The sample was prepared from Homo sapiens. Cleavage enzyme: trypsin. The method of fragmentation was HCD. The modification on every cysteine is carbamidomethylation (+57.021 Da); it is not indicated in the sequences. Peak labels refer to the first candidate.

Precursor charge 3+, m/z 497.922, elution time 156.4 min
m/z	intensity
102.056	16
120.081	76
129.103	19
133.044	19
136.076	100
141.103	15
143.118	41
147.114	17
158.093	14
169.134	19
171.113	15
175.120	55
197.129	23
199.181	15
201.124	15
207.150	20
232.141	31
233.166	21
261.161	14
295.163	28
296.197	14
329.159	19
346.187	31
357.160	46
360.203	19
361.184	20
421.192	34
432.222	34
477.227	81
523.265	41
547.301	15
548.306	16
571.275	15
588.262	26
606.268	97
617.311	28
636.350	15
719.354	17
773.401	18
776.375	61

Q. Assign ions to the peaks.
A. imm E = 102.056; imm F = 120.081; imm C(cam) = 133.044; internal GL-CO = 143.118; y1-NH3 = 158.093; internal PV-CO = 169.134; internal GL = 171.113; y1 = 175.120; internal PV = 197.129; y2 = 232.141; a2 = 233.166; b2 = 261.161; internal PVV = 296.197; y3-NH3 = 329.159; y3 = 346.187; internal CPV = 357.160; b3 = 421.192; y4 = 477.227; y5-H2O = 588.262; y5 = 606.268; b5 = 617.311; y6 = 719.354; b7 = 773.401; y7 = 776.375

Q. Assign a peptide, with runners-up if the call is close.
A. {"FICPVVGLEMNGR": "almost certain"}

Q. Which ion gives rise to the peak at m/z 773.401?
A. Assignment for m/z 773.401: b7, i.e. the first 7 residues (FICPVVG), charge 1+.

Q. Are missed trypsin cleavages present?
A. No, none.

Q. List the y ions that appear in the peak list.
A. y1, y2, y3, y4, y5, y6 and y7.